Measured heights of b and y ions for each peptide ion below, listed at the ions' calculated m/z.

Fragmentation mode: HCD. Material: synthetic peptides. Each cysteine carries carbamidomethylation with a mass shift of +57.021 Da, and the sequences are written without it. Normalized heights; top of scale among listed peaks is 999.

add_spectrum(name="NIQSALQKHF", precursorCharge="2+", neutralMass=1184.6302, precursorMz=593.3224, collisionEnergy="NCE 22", msms=[(166.086, 28, "y1"), (228.134, 669, "b2"), (303.145, 308, "y2"), (356.193, 384, "b3"), (431.240, 186, "y3"), (443.225, 109, "b4"), (479.759, 999, "y8++"), (510.783, 885, "b9++"), (514.262, 101, "b5"), (536.301, 357, "y9++"), (559.299, 177, "y4"), (627.346, 141, "b6"), (672.383, 297, "y5"), (743.420, 215, "y6"), (755.405, 96, "b7"), (830.452, 868, "y7"), (883.500, 88, "b8"), (958.510, 986, "y8")])

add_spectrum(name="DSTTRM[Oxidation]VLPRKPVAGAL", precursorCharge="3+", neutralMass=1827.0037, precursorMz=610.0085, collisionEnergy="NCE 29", msms=[(132.102, 999, "y1"), (203.066, 156, "b2"), (203.139, 536, "y2"), (260.160, 102, "y3"), (331.198, 74, "y4"), (354.653, 260, "b6++"), (404.187, 369, "b7++"), (460.729, 229, "b8++"), (527.319, 66, "y6"), (561.263, 84, "b5"), (587.306, 93, "b10++"), (651.353, 225, "b11++"), (708.298, 176, "b6"), (712.432, 63, "y13++"), (749.414, 594, "b13++"), (784.932, 787, "b14++"), (807.367, 520, "b7"), (813.443, 819, "b15++"), (848.962, 763, "b16++"), (908.568, 216, "y9"), (920.451, 121, "b8")])

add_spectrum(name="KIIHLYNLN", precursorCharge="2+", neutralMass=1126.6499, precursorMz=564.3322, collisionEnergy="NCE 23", msms=[(133.061, 375, "y1"), (242.186, 42, "b2"), (246.145, 209, "y2"), (355.270, 163, "b3"), (360.188, 88, "y3"), (384.742, 16, "b6++"), (441.763, 437, "b7++"), (492.329, 194, "b4"), (498.305, 999, "b8++"), (523.251, 133, "y4"), (605.413, 255, "b5"), (636.335, 64, "y5"), (768.477, 170, "b6"), (773.394, 188, "y6"), (882.520, 277, "b7"), (886.478, 69, "y7"), (995.604, 247, "b8"), (999.562, 35, "y8")])

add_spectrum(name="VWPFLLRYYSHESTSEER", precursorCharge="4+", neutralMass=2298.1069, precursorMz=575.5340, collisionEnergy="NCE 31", msms=[(175.119, 50, "y1"), (286.155, 178, "b2"), (304.162, 117, "y2"), (433.204, 11, "y3"), (487.712, 66, "y8++"), (520.236, 30, "y4"), (531.228, 23, "y9++"), (590.620, 32, "y14+++"), (621.284, 60, "y5"), (639.643, 42, "y15+++"), (665.992, 98, "b16+++"), (671.994, 999, "y16+++"), (708.316, 230, "y6"), (734.020, 23, "y17+++"), (772.342, 20, "y12++"), (828.884, 56, "y13++"), (837.358, 160, "y7"), (885.426, 139, "y14++"), (958.961, 115, "y15++"), (974.417, 16, "y8"), (1007.487, 22, "y16++"), (1061.449, 11, "y9")])

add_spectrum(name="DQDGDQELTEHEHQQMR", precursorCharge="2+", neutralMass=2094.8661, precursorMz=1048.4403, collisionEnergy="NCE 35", msms=[(175.119, 360, "y1"), (244.093, 422, "b2"), (306.159, 181, "y2"), (359.120, 126, "b3"), (416.141, 178, "b4"), (434.218, 356, "y3"), (531.168, 199, "b5"), (547.743, 36, "y8++"), (562.277, 558, "y4"), (598.267, 148, "y9++"), (654.809, 179, "y10++"), (659.227, 101, "b6"), (699.336, 999, "y5"), (719.331, 148, "y11++"), (783.360, 309, "y12++"), (788.269, 187, "b7"), (828.378, 609, "y6"), (840.873, 104, "y13++"), (869.384, 633, "y14++"), (895.864, 29, "b15++"), (901.353, 54, "b8"), (926.898, 220, "y15++"), (965.437, 934, "y7"), (990.927, 152, "y16++"), (1094.480, 486, "y8"), (1195.527, 662, "y9"), (1268.503, 38, "b11"), (1308.611, 280, "y10"), (1397.545, 52, "b12"), (1437.654, 125, "y11"), (1534.604, 28, "b13")])

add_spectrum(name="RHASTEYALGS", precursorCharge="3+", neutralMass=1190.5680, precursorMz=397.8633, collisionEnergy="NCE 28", msms=[(106.050, 654, "y1"), (163.071, 503, "y2"), (183.106, 22, "b3++"), (226.622, 49, "b4++"), (277.146, 25, "b5++"), (294.167, 79, "b2"), (341.667, 535, "b6++"), (365.204, 89, "b3"), (423.199, 804, "b7++"), (452.236, 44, "b4"), (458.717, 342, "b8++"), (553.284, 69, "b5"), (682.327, 999, "b6"), (845.390, 461, "b7"), (916.427, 671, "b8")])

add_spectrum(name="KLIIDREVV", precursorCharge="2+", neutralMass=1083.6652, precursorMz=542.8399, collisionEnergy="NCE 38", msms=[(118.086, 20, "y1"), (217.155, 9, "y2"), (242.186, 76, "b2"), (355.270, 53, "b3"), (370.245, 5, "b6++"), (434.766, 15, "b7++"), (468.354, 10, "b4"), (484.300, 9, "b8++"), (502.298, 226, "y4"), (583.381, 8, "b5"), (617.325, 155, "y5"), (730.409, 510, "y6"), (739.482, 7, "b6"), (843.493, 999, "y7"), (868.525, 18, "b7"), (956.578, 556, "y8")])

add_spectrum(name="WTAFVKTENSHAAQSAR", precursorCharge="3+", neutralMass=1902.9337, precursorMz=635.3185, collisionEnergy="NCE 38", msms=[(175.119, 657, "y1"), (246.156, 75, "y2"), (288.134, 126, "b2"), (333.188, 137, "y3"), (359.171, 73, "b3"), (370.694, 154, "y7++"), (461.247, 156, "y4"), (471.231, 105, "y9++"), (506.240, 113, "b4"), (532.284, 677, "y5"), (586.276, 277, "y11++"), (603.321, 999, "y6"), (650.324, 407, "y12++"), (722.354, 81, "b13++"), (740.380, 335, "y7"), (773.392, 76, "y14++"), (808.911, 71, "y15++"), (827.412, 278, "y8"), (941.455, 341, "y9"), (1070.497, 300, "y10"), (1171.545, 591, "y11"), (1299.640, 186, "y12")])

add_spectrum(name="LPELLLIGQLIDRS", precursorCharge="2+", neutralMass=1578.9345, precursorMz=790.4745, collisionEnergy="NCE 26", msms=[(211.144, 99, "b2"), (262.151, 92, "y2"), (340.187, 353, "b3"), (377.178, 118, "y3"), (453.271, 311, "b4"), (490.262, 89, "y4"), (566.355, 485, "b5"), (603.346, 95, "y5"), (679.439, 512, "b6"), (731.405, 120, "y6"), (733.932, 297, "y13++"), (737.953, 145, "b13++"), (788.426, 999, "y7"), (792.523, 260, "b7"), (849.544, 46, "b8"), (901.510, 585, "y8"), (977.603, 39, "b9"), (1014.594, 582, "y9"), (1090.687, 48, "b10"), (1127.678, 268, "y10"), (1203.771, 29, "b11"), (1240.762, 86, "y11"), (1369.805, 84, "y12")])

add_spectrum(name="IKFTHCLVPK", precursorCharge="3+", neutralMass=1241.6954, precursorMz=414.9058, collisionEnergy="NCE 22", msms=[(147.113, 48, "y1"), (242.186, 73, "b2"), (244.166, 290, "y2"), (308.678, 48, "y5++"), (314.184, 58, "b5++"), (343.234, 31, "y3"), (377.207, 209, "y6++"), (394.200, 37, "b6++"), (427.731, 92, "y7++"), (450.742, 56, "b7++"), (456.318, 34, "y4"), (500.276, 147, "b8++"), (501.266, 999, "y8++"), (548.802, 27, "b9++"), (565.313, 626, "y9++"), (616.349, 95, "y5"), (627.361, 22, "b5"), (753.408, 35, "y6"), (787.392, 9, "b6"), (854.455, 16, "y7"), (900.476, 7, "b7"), (999.544, 17, "b8"), (1001.524, 14, "y8")])

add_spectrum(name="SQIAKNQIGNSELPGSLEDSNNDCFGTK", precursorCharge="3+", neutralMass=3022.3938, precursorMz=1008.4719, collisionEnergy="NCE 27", msms=[(147.113, 37, "y1"), (216.098, 230, "b2"), (305.182, 95, "y3"), (329.182, 110, "b3"), (400.219, 51, "b4"), (452.250, 54, "y4"), (571.302, 74, "b11++"), (612.281, 65, "y5"), (635.823, 117, "b12++"), (642.357, 27, "b6"), (692.365, 41, "b13++"), (727.308, 44, "y6"), (770.416, 50, "b7"), (820.846, 999, "y15++"), (841.351, 28, "y7"), (877.388, 148, "y16++"), (883.500, 181, "b8"), (940.521, 44, "b9"), (955.394, 48, "y8"), (1042.426, 145, "y9"), (1042.447, 145, "y19++"), (1054.564, 56, "b10"), (1157.453, 158, "y10"), (1270.639, 80, "b12"), (1286.495, 160, "y11"), (1383.723, 263, "b13"), (1399.579, 79, "y12"), (1486.611, 42, "y13"), (1543.633, 57, "y14"), (1640.686, 374, "y15")])

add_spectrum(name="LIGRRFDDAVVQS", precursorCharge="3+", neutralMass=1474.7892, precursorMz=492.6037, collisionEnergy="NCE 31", msms=[(106.050, 135, "y1"), (227.175, 5, "b2"), (234.108, 32, "y2"), (298.703, 3, "b5++"), (333.177, 3, "y3"), (372.237, 3, "b6++"), (429.751, 84, "b7++"), (440.298, 2, "b4"), (487.264, 275, "b8++"), (522.783, 348, "b9++"), (572.317, 999, "b10++"), (621.851, 604, "b11++"), (685.881, 206, "b12++"), (1143.627, 6, "b10")])